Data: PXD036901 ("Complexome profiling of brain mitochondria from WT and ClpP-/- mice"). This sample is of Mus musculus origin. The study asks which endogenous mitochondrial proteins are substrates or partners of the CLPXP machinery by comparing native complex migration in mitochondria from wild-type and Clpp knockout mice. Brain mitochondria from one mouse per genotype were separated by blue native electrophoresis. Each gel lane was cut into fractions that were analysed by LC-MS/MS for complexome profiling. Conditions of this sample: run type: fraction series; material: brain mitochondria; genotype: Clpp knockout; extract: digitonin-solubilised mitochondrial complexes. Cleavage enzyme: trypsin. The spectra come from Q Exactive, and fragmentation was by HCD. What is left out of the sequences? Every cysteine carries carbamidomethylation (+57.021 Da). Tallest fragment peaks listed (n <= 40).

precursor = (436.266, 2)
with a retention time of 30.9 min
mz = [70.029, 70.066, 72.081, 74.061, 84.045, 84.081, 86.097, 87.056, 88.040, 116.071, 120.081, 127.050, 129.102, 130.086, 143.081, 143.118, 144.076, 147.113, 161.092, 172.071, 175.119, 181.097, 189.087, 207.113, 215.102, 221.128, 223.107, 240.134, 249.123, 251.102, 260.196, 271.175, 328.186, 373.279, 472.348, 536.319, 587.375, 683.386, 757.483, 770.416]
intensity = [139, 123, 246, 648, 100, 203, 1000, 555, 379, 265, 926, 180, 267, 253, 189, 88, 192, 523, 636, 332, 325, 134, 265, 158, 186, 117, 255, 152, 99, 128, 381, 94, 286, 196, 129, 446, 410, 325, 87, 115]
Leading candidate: NGLDVLLK - very high
PTMs: none
Molecular formula: C39H70N10O12
Monoisotopic mass: 870.5175 Da
Share of listed intensity explained: 47%
Bonds covered: 7 of 7
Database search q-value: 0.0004
Protein: Mitochondrial 2-oxoglutarate/malate carrier protein (Slc25a11, Q9CR62)
Organism: Mus musculus
Measured neutral mass: 870.517 Da
Residues whose order the peaks leave open: none
Peak annotations:
  147.11 y1
  260.20 y2
  373.28 y3
  472.35 y4
  587.38 y5
  757.48 y7
  172.07 b2
  129.10 y1-H2O
  130.09 y1-NH3
  87.06 a1
  144.08 a2
  328.19 internal LDV
  72.08 V immonium
  84.08 K-NH3 immonium
  86.10 L/I immonium
  88.04 D immonium